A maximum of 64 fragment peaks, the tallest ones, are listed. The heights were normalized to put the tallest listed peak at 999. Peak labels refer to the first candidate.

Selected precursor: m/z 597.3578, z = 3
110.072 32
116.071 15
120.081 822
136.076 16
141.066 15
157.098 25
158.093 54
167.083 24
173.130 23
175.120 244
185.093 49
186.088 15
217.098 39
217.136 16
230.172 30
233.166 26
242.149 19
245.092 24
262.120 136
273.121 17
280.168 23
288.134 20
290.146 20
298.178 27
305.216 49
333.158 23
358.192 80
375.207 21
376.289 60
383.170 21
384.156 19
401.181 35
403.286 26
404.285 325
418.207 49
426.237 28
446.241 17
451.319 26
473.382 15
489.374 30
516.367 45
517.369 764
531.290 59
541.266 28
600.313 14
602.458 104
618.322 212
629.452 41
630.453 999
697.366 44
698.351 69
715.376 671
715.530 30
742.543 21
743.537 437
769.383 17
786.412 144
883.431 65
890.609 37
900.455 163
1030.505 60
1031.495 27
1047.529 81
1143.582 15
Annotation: 175.120 is y1, 290.146 is y2, 418.207 is y3, 531.290 is y4, 618.322 is y5, 715.376 is y6, 358.192 is y6(2+), 786.412 is y7, 900.455 is y8, 1047.529 is y9, 404.285 is b1, 517.369 is b2, 630.453 is b3, 743.537 is b4, 890.609 is b5, 158.093 is y1-NH3, 273.121 is y2-NH3, 401.181 is y3-NH3, 600.313 is y5-H2O, 697.366 is y6-H2O, 698.351 is y6-NH3, 769.383 is y7-NH3, 883.431 is y8-NH3, 1030.505 is y9-NH3, 1143.582 is y10-NH3, 376.289 is a1, 489.374 is a2, 602.458 is a3, 157.098 is int. PS-CO, 167.083 is int. PS-H2O, 185.093 is int. PS, 186.088 is int. NA, 242.149 is int. LQ, 262.120 is int. FN, 280.168 is int. PSL-H2O, 298.178 is int. PSL, 333.158 is int. FNA, 375.207 is int. IFN, 426.237 is int. PSLQ, 446.241 is int. IFNA, 541.266 is int. PSLQD, 120.081 is Imm-F, 305.216 is cleaved tag
Top candidate: [TMTpro]-VLIIFNAPSLQDR 0.99
Mass error: +5.2 ppm; Bonds covered: 12 of 12; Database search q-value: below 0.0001; Protein match: IQ motif and SEC7 domain-containing protein 2 (Iqsec2, Q5DU25); Species: Mus musculus; Residues the ladder does not order: none

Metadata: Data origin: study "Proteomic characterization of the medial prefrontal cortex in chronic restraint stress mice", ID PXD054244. Species sampled: Mus musculus. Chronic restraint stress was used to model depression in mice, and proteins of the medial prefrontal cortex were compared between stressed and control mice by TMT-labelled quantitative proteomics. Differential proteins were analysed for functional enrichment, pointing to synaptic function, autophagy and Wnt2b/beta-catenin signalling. The peptides result from digestion with trypsin. The peptides were measured on Orbitrap Fusion Lumos.